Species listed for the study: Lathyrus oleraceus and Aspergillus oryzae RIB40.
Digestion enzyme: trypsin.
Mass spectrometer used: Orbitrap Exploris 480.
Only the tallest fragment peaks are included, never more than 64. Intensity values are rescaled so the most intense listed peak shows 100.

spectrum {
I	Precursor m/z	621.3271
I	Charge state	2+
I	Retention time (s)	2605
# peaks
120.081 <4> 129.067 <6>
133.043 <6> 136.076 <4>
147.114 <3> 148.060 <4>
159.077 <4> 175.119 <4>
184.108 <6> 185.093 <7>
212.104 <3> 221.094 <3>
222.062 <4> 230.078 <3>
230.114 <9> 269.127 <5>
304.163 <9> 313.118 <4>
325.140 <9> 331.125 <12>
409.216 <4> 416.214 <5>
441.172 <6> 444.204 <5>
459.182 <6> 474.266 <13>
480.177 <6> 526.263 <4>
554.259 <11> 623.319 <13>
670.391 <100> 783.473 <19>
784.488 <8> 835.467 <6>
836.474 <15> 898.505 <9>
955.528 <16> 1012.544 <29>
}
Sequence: GATGGDLPVGIER (0.99)
Modifications: none; Elemental formula: C52H88N16O19; Precursor mass error: -1.2 ppm; Share of listed intensity explained: 69%; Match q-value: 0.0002; Protein: Alkaline protease 1 (alp1, P12547); Position in protein: 69-81; Observed mass: 1240.640 Da
Peak assignments: 175.119 (y1+), 304.163 (y2+), 474.266 (y4+), 670.391 (y6+), 783.473 (y7+), 898.505 (y8+), 955.528 (y9+), 1012.544 (y10+), 129.067 (b2+), 230.114 (b3+), 459.182 (b6+), 212.104 (b3-H2O+), 269.127 (b4-H2O+), 441.172 (b6-H2O+), 554.259 (b7-H2O+), 159.077 (int TG), 230.078 (int GGD), 331.125 (int TGGD)